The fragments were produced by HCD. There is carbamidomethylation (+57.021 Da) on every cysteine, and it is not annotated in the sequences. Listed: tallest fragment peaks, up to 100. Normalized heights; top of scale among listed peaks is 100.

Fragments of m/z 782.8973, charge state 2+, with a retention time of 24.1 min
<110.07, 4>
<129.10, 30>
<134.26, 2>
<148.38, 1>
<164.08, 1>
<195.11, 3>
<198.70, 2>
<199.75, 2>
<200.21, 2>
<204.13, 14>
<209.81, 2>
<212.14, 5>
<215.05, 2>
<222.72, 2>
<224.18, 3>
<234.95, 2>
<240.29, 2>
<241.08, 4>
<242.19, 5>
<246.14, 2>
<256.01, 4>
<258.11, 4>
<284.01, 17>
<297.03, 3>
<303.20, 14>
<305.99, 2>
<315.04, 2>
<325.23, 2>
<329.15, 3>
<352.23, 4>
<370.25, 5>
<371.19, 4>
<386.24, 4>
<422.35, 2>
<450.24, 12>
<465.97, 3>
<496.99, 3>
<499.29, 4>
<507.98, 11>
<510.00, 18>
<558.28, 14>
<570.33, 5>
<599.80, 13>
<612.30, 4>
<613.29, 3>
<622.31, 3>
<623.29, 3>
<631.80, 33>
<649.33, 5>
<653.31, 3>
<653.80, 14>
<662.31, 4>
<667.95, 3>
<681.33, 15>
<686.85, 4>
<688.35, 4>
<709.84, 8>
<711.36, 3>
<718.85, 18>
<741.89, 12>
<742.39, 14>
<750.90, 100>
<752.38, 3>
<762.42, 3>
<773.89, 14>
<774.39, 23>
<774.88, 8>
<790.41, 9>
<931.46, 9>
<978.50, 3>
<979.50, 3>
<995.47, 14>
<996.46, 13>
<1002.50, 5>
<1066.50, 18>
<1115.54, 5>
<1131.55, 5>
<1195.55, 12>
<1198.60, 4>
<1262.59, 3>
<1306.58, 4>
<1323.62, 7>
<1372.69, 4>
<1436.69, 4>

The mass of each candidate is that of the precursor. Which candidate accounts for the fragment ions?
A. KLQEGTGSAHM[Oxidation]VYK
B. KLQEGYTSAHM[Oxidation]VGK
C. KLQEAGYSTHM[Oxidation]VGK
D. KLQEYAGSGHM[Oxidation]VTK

Choice C, KLQEAGYSTHM[Oxidation]VGK.

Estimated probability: 0.99
Identified fragments: 204.13 y2, 303.20 y3, 450.24 y4, 688.35 y6, 995.47 y9, 1066.50 y10, 1195.55 y11, 1323.62 y12, 662.31 y12++, 1436.69 y13, 718.85 y13++, 242.19 b2, 370.25 b3, 499.29 b4, 570.33 b5, 790.41 b7, 978.50 b9, 1115.54 b10, 558.28 b10++, 1262.59 b11, 631.80 b11++, 681.33 b12++, 709.84 b13++, 129.10 y1-H2O, 386.24 y4-CH4SO, 931.46 y9-CH4SO, 1002.50 y10-CH4SO, 1131.55 y11-CH4SO, 1306.58 y12-NH3, 653.31 y12-H2O++, 653.80 y12-NH3++, 1372.69 y13-CH4SO, 686.85 y13-CH4SO++, 224.18 b2-H2O, 352.23 b3-H2O, 1198.60 b11-CH4SO, 623.29 b11-NH3++, 762.42 a7, 750.90 parent-CH4SO++, 773.89 parent-H2O++, 774.39 parent-NH3++, 258.11 QE internal, 329.15 QEA internal, 371.19 LQE internal, 110.07 imm H, 979.50 b9 isotope